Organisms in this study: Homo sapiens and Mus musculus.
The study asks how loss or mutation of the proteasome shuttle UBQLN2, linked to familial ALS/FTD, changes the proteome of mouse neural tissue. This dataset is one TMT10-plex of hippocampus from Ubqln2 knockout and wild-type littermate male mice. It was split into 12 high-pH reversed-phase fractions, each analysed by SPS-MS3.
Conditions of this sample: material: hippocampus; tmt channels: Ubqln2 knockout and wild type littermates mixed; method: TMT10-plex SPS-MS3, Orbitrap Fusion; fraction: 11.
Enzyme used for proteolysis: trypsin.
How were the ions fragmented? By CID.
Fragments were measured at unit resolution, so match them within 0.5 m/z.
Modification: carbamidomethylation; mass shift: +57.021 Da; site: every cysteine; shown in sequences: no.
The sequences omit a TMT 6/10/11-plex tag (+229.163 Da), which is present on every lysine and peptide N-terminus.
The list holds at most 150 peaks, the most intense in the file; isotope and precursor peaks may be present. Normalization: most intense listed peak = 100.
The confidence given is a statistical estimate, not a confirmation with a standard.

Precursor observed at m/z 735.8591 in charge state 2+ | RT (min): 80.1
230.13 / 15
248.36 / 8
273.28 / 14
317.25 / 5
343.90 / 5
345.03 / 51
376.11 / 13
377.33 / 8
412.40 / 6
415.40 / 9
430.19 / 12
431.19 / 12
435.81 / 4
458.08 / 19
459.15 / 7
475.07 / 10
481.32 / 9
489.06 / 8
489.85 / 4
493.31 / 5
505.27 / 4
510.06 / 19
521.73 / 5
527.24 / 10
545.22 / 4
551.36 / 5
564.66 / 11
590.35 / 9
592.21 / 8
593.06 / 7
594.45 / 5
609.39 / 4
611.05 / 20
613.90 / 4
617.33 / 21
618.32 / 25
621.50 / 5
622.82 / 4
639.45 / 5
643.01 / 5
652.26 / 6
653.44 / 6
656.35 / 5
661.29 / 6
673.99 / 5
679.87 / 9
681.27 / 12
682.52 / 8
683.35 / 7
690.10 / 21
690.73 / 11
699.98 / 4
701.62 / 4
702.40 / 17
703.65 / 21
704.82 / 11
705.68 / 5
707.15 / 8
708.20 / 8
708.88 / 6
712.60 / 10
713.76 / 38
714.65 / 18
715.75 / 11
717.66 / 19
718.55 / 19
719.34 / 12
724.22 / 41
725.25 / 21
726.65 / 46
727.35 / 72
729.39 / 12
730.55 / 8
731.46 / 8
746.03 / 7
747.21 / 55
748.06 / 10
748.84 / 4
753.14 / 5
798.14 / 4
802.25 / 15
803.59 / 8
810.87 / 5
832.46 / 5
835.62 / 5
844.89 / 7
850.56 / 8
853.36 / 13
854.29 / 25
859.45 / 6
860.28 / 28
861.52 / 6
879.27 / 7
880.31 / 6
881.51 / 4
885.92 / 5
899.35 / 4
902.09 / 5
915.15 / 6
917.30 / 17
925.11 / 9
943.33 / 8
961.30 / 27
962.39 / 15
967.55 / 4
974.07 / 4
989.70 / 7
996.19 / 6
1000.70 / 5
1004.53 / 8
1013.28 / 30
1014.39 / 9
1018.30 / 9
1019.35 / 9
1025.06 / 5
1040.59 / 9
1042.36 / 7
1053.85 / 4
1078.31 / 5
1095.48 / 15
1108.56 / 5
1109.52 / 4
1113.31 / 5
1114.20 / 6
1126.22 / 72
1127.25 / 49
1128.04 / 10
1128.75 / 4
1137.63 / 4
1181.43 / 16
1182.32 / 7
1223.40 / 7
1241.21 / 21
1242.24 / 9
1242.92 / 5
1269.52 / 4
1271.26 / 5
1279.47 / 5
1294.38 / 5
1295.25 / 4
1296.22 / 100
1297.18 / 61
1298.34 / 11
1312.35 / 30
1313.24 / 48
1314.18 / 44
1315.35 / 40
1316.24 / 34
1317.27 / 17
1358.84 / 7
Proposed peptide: DLCEITGYDR
Match confidence: 99%
Next best: n/a
Molecular formula: C59[13C]4H100N15[15N]O22S | Mass error: +0.9 ppm | Matched intensity: 30% | Bond coverage: 8 of 9 | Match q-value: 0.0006 | From protein: Glycine dehydrogenase (decarboxylating), mitochondrial (Gldc, Q91W43) | Location: 606-615 | Taxon: Mus musculus
Peaks accounted for:
345.03 b1
430.19 a2
458.08 b2
459.15 b2 iso1
510.06 y4
611.05 y5
618.32 b3
707.15 y6-17
724.22 y6
725.25 y6 iso1
726.65 precursor-18^2+
747.21 b4
748.06 b4 iso1
853.36 y7
860.28 b5
943.33 b6-18
961.30 b6
962.39 b6 iso1
1013.28 y8
1014.39 y8 iso1
1018.30 b7
1126.22 y9
1127.25 y9 iso1
1181.43 b8
1182.32 b8 iso1